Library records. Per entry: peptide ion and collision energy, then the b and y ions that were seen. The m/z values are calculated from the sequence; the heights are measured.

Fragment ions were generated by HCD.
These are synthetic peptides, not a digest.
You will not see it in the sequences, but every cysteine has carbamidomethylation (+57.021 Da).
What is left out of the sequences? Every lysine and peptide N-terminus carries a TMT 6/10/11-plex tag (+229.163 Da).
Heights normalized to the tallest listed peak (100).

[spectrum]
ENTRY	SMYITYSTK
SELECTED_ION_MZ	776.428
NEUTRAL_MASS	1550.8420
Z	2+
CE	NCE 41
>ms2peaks
317.202(77) = b1+
376.276(36) = y1+
448.243(85) = b2+
477.323(20) = y2+
564.355(31) = y3+
611.306(100) = b3+
724.390(36) = b4+
727.419(19) = y4+
825.438(24) = b5+
828.466(24) = y5+
941.551(8) = y6+
988.501(5) = b6+
1075.533(4) = b7+
1104.614(3) = y7+
1235.654(3) = y8+

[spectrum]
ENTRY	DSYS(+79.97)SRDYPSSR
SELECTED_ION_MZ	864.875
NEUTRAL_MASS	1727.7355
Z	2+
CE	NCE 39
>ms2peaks
175.119(34) = y1+
345.197(33) = b1+
432.229(19) = b2+
446.236(24) = y4+
484.233(5) = y8++
595.292(12) = b3+
609.299(100) = y5+
724.326(11) = y6+

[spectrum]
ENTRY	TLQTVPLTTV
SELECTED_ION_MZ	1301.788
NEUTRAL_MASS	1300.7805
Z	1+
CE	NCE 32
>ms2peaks
320.182(2) = y3+
331.218(12) = b1+
444.302(16) = b2+
530.318(12) = y5+
572.361(39) = b3+
629.387(14) = y6+
673.408(99) = b4+
772.477(100) = b5+
869.529(3) = b6+
982.613(10) = b7+
1083.661(5) = b8+
1184.709(3) = b9+

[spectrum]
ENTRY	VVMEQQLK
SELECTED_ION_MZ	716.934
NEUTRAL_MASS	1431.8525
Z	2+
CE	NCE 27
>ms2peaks
329.239(100) = b1+
376.276(65) = y1+
428.307(63) = b2+
489.360(25) = y2+
552.818(2) = y7++
559.348(25) = b3+
617.418(20) = y3+
688.390(35) = b4+
745.477(30) = y4+
816.449(15) = b5+
874.520(17) = y5+
944.507(14) = b6+
1005.560(23) = y6+
1057.591(13) = b7+
1104.628(34) = y7+

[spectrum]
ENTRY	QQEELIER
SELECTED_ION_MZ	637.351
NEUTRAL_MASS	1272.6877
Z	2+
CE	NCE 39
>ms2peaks
175.119(100) = y1+
304.162(8) = y2+
358.229(25) = b1+
417.246(4) = y3+
486.287(11) = b2+
530.330(16) = y4+
615.330(18) = b3+
659.372(10) = y5+
744.373(42) = b4+
788.415(5) = y6+
857.457(34) = b5+
916.473(9) = y7+
970.541(11) = b6+
1099.583(12) = b7+

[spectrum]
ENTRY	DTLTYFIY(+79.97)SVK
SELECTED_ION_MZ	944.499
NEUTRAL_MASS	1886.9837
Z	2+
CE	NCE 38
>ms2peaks
345.197(56) = b1+
376.276(100) = y1+
446.245(53) = b2+
475.344(24) = y2+
559.329(49) = b3+
562.376(38) = y3+
660.377(54) = b4+
805.406(45) = y4+
823.440(43) = b5+
918.490(20) = y5+
970.508(43) = b6+
1065.558(27) = y6+
1083.592(21) = b7+
1228.622(11) = y7+
1326.622(6) = b8+
1329.669(9) = y8+
1413.654(3) = b9+
1442.753(3) = y9+
1512.723(2) = b10+
1543.801(4) = y10+

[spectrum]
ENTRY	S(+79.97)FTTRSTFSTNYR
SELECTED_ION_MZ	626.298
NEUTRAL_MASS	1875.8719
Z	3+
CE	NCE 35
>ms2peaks
175.119(100) = y1+
338.182(19) = y2+
397.169(20) = b1+
451.720(7) = b5++
452.225(20) = y3+
495.236(4) = b6++
553.273(30) = y4+
566.281(24) = y9++
616.805(35) = y10++
619.294(5) = b8++
640.305(90) = y5+
667.328(21) = y11++
740.863(29) = y12++
770.356(12) = b11++
787.373(60) = y6+
888.421(37) = y7+
975.453(56) = y8+

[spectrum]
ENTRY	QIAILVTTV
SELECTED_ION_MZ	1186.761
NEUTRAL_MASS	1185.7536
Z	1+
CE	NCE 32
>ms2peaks
358.229(35) = b1+
471.313(35) = b2+
542.350(88) = b3+
655.434(100) = b4+
768.518(97) = b5+
867.586(50) = b6+
968.634(15) = b7+
1069.682(2) = b8+